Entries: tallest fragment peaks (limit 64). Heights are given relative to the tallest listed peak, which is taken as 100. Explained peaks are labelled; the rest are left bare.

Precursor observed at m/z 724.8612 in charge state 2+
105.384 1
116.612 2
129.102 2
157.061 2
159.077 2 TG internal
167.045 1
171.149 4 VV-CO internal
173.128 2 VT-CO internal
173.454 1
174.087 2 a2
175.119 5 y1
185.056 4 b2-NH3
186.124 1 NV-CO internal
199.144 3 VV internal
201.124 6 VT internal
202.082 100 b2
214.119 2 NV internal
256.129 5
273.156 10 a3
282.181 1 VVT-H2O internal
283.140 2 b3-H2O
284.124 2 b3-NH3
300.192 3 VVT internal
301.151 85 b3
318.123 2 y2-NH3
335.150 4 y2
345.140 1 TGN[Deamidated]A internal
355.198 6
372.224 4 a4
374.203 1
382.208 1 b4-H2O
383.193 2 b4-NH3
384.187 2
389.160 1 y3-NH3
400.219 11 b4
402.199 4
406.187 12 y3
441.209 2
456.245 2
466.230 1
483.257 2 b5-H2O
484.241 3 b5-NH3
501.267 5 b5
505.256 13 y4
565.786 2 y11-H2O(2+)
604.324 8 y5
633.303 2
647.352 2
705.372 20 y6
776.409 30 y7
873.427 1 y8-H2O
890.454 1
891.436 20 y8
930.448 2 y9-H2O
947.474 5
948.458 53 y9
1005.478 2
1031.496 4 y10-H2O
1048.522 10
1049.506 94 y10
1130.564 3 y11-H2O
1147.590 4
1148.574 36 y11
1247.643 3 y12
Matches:
* SNVVTGN[Deamidated]ATVVAC[Carbamidomethyl]R (confidence 0.98)
Modifications: deamidation on N7 and carbamidomethylation on C13; Calculated monoisotopic mass: 1447.7089 Da; Mass error: -0.7 ppm; Matched intensity: 90%; Backbone bonds with an ion: 12 of 13; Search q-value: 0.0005; From protein: Aldehyde oxidoreductase (SMUL_2101, A0AA86AMD8); Species: Sulfurospirillum multivorans

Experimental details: The study covers Sulfurospirillum multivorans and Sulfurospirillum cavolei NBRC 109482. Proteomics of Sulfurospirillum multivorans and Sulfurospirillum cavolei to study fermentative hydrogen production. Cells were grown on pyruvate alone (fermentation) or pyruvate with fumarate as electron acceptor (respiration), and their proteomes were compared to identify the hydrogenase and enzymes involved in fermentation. The sample: material: cells; extract: crude extract, short SDS gel cleanup. Enzyme: trypsin. Setup: Orbitrap Fusion, HCD.